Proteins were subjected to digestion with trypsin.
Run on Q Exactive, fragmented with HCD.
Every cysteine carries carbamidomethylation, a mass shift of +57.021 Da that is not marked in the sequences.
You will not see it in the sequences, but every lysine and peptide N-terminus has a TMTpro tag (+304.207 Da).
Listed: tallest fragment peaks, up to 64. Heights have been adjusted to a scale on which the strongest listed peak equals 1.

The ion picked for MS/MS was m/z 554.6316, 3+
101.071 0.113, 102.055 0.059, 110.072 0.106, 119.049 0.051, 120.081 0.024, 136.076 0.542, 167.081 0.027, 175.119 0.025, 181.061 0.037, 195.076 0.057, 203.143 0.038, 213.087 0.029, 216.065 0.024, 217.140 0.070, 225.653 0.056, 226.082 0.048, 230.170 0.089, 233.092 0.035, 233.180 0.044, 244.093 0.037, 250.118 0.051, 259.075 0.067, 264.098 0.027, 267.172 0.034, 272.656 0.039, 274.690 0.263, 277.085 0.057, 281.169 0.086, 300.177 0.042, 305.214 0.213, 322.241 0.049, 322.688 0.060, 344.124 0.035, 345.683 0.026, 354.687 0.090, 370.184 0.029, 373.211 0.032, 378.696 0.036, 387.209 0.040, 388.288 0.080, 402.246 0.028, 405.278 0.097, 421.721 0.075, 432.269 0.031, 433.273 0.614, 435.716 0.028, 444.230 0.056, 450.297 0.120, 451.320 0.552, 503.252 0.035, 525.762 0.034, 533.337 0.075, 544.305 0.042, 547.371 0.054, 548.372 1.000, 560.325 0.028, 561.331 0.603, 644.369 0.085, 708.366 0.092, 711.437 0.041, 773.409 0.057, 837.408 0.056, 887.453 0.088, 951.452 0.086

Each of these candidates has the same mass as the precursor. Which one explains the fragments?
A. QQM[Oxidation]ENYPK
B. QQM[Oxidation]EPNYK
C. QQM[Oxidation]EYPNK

QQM[Oxidation]ENYPK, listed as A. Matched ions (b and y): 9 for A, 5 for B and 5 for C.

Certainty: 99%
Peak labels:
imm Q	101.071
imm E	102.055
imm Y	136.076
int. EN-H2O	226.082
int. EN	244.093
int. M[Oxidation]E-H2O	259.075
y(2)^2	274.690
int. M[Oxidation]E	277.085
tag ion	305.214
a(1)	405.278
b(1)	433.273
y(1)	451.320
a(2)	533.337
b(2)-NH3	544.305
y(2)	548.372
b(2)	561.331
b(3)-CH4SO	644.369
b(3)	708.366
y(3)	711.437
b(4)-CH4SO	773.409
b(4)	837.408
b(5)-CH4SO	887.453
b(5)	951.452